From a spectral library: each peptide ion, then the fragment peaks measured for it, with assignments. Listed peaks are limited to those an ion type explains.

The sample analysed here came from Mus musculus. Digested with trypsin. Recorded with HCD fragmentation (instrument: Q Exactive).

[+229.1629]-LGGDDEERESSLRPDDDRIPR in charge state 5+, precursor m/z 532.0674
* 102.055|8 imm. E
* 112.087|9 imm. R-NH3
* 158.092|7 y1-NH3
* 175.118|34 y1
* 230.169|18 whole tag
* 255.145|5 y2-NH3
* 271.181|36 y4++
* 272.171|14 y2
* 286.150|6 internal ER
* 328.694|100 y5++
* 343.253|5 b1
* 385.255|7 y3
* 386.207|9 y6++
* 457.294|6 b3
* 492.248|13 y8++
* 572.323|14 b4
* 629.306|8 b15+++
* 667.648|24 b16+++
* 687.345|15 b5
* 816.392|6 b6
Probability correct: 99%